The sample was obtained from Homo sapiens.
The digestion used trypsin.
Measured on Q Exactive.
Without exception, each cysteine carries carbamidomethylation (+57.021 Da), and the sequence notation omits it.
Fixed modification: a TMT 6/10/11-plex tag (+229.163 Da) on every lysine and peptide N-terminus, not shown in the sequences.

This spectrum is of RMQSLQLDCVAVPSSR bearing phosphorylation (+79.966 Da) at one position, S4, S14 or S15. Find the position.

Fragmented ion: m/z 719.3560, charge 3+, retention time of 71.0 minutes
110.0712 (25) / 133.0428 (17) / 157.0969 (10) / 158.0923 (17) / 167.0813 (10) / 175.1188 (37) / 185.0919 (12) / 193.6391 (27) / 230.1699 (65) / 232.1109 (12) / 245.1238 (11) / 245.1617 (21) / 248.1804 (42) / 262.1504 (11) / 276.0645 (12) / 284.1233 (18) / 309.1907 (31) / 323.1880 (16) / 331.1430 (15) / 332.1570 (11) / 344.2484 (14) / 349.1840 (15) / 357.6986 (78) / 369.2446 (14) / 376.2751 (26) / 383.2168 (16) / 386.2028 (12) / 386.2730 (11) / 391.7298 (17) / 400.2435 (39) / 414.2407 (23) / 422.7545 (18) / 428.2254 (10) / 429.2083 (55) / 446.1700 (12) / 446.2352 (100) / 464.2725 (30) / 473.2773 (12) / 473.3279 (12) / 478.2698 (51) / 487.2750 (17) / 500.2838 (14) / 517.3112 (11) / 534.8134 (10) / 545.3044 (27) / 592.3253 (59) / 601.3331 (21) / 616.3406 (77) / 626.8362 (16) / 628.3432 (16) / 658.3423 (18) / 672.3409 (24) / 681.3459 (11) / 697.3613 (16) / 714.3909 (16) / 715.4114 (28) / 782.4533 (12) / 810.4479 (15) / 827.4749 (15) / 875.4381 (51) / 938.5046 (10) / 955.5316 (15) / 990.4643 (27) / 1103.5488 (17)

Putting the modification on S4 matches y_4 at 446.2352, y_6 at 616.3406 and y_8 at 875.4381; putting it on S14 does not. y_4 at 446.2352, y_6 at 616.3406 and y_8 at 875.4381 can be explained by S4 but not by S15. The peptide is RMQS(ph)LQLDCVAVPSSR, with the modification on S4.

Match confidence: 99%
Annotated peaks: [(446.2352, "y_4"), (357.6986, "b_4-H3PO4++"), (616.3406, "y_6"), (230.1699, "cleaved tag"), (592.3253, "b_8-H3PO4++"), (429.2083, "y_4-NH3"), (478.2698, "b_6-H3PO4++"), (875.4381, "y_8"), (175.1188, "y_1"), (715.4114, "y_7"), (990.4643, "y_9"), (545.3044, "y_5"), (193.6391, "b_1++"), (672.3409, "b_9-H3PO4++"), (414.2407, "b_5-H3PO4++"), (133.0428, "immonium C(cam)"), (1103.5488, "y_10"), (158.0923, "y_1-NH3"), (714.3909, "b_4-H3PO4"), (323.1880, "b_3++"), (628.3432, "b_3-NH3"), (955.5316, "b_6-H3PO4"), (349.1840, "y_3"), (827.4749, "b_5-H3PO4"), (331.1430, "internal CVA"), (500.2838, "b_2-NH3"), (185.0919, "internal PS"), (446.1700, "internal DCVA"), (276.0645, "internal DC"), (386.2730, "b_1"), (332.1570, "y_3-NH3"), (245.1238, "y_2-NH3"), (517.3112, "b_2"), (262.1504, "y_2"), (157.0969, "internal PS-CO"), (167.0813, "internal PS-H2O"), (534.8134, "b_7-H3PO4++"), (428.2254, "y_4-H2O")]